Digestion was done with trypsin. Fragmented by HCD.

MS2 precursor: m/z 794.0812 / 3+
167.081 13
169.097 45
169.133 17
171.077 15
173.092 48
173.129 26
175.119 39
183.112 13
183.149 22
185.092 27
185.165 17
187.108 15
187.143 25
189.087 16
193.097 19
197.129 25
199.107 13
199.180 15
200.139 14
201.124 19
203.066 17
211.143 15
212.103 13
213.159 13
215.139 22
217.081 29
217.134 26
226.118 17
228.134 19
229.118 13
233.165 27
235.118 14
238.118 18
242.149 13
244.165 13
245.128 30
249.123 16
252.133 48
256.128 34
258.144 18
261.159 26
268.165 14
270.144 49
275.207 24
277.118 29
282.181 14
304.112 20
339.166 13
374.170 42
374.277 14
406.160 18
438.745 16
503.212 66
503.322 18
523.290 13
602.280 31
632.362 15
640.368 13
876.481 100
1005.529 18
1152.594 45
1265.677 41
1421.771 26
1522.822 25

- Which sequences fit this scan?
  1. ATTDSPATLTGVIFEPFEEVKK - 0.99

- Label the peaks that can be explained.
  876.48 -> y7 | 503.21 -> int(EPFE) | 270.14 -> int(PAT) | 173.09 -> b2 | 252.13 -> int(PAT-H2O) | 1152.59 -> y9 | 374.17 -> int(FEP) | 1265.68 -> y10 | 256.13 -> b3-H2O | 602.28 -> int(PFEEV) | 1421.77 -> y12 | 1522.82 -> y13 | 275.21 -> y2 | 304.11 -> int(TDS) | 258.14 -> int(TGV) | 503.32 -> y4 | 1005.53 -> y8 | 406.16 -> int(FEE) | 438.75 -> y7++ | 632.36 -> y5 | 374.28 -> y3

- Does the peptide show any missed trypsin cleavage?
  1 found, after K21.

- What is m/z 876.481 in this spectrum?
  m/z 876.481 corresponds to y7, i.e. the last 7 residues (PFEEVKK), charge 1+.

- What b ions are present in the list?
  b2.

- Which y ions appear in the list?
  y2, y3, y4, y5, y7, y8, y9, y10, y12 and y13.